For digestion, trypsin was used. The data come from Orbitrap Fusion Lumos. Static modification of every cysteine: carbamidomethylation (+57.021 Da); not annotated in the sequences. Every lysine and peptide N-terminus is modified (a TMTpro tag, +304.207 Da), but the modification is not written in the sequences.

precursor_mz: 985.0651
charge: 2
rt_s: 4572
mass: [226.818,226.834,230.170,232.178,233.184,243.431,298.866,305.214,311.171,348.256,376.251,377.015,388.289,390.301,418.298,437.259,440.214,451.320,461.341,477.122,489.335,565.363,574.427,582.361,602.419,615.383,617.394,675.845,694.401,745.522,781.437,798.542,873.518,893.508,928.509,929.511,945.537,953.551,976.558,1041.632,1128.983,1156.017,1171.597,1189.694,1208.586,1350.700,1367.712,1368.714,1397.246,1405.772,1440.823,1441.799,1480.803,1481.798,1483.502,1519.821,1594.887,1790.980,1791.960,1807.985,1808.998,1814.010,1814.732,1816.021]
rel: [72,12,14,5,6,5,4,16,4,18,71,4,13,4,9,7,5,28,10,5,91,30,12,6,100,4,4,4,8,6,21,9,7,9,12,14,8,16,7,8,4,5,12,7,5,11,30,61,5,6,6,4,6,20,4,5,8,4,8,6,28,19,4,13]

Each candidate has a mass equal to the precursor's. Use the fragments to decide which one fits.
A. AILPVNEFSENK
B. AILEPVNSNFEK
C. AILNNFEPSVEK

A fits best. The number of matched b and y ions is 13 for A, 8 for B and 6 for C.

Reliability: very high, 99%
Fragment matches: 305.214 (intact tag), 311.171 (PVN internal), 348.256 (a1+), 376.251 (b1+), 440.214 (PVNE internal), 451.320 (y1+), 461.341 (a2+), 489.335 (b2+), 565.363 (y2+), 574.427 (a3+), 602.419 (b3+), 675.845 (y9-NH3++), 694.401 (y3+), 781.437 (y4+), 798.542 (b5+), 928.509 (y5+), 976.558 (p-NH3++), 1041.632 (b7+), 1171.597 (y7+), 1367.712 (y9+), 1480.803 (y10+)